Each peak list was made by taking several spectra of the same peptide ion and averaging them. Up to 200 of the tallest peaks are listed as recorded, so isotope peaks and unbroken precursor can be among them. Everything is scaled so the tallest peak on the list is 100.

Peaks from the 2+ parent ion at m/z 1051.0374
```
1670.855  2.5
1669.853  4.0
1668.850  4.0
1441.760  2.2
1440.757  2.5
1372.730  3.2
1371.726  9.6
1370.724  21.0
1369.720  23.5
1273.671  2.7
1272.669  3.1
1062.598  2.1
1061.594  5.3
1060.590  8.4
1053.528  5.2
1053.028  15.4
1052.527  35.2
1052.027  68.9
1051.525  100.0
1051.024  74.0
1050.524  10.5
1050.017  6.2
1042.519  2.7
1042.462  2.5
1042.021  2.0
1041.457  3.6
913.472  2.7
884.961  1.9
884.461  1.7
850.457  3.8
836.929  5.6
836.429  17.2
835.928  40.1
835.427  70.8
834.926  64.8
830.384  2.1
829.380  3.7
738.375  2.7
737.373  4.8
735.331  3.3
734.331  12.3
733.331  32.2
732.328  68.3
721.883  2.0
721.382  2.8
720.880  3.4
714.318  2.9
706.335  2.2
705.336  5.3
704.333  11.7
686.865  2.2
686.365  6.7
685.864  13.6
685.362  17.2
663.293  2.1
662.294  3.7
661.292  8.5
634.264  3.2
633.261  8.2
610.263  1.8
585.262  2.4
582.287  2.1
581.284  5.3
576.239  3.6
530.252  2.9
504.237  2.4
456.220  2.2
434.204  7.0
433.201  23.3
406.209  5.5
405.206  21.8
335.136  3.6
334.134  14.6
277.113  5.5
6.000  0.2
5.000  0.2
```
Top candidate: FEGVPMAPPDPILGVSEAFK
Certainty: 99%
Modified residues: none | Molecular formula: C98H149N21O28S | Matched intensity: 93% | Bond coverage: 11 of 19
Ion assignments: 581.28 -> y(5); 737.37 -> y(7); 850.46 -> y(8); 1060.59 -> y(10); 1272.67 -> y(12); 1369.72 -> y(13); 685.36 -> y(13)^2+; 1440.76 -> y(14); 720.88 -> y(14)^2+; 1668.85 -> y(16); 834.93 -> y(16)^2+; 884.46 -> y(17)^2+; 277.11 -> b(2); 334.13 -> b(3); 433.20 -> b(4); 530.25 -> b(5); 661.29 -> b(6); 732.33 -> b(7); 829.38 -> b(8); 1041.46 -> b(10); 714.32 -> b(7)-H2O; 405.21 -> a(4); 704.33 -> a(7); 1042.02 -> p-H2O^2+; 1051.02 -> p^2+; 335.14 -> b(3) M+1; 406.21 -> a(4) M+1; 434.20 -> b(4) M+1; 582.29 -> y(5) M+1; 662.29 -> b(6) M+1; 663.29 -> b(6) M+2; 685.86 -> y(13)^2+ M+1; 686.37 -> y(13)^2+ M+2; 686.87 -> y(13)^2+ M+3; 705.34 -> a(7) M+1; 706.34 -> a(7) M+2; 721.38 -> y(14)^2+ M+1; 721.88 -> y(14)^2+ M+2; 733.33 -> b(7) M+1; 734.33 -> b(7) M+2; 735.33 -> b(7) M+3; 738.38 -> y(7) M+1; 830.38 -> b(8) M+1; 835.43 -> y(16)^2+ M+1; 835.93 -> y(16)^2+ M+2; 836.43 -> y(16)^2+ M+3; 884.96 -> y(17)^2+ M+1; 1042.46 -> b(10) M+1; 1042.52 -> p-H2O^2+ M+1; 1051.53 -> p^2+ M+1; 1052.03 -> p^2+ M+2; 1052.53 -> p^2+ M+3; 1061.59 -> y(10) M+1; 1062.60 -> y(10) M+2; 1273.67 -> y(12) M+1; 1370.72 -> y(13) M+1; 1371.73 -> y(13) M+2; 1372.73 -> y(13) M+3; 1441.76 -> y(14) M+1; 1669.85 -> y(16) M+1; 1670.86 -> y(16) M+2

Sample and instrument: The sample is from Zea mays. Fragmentation | CID.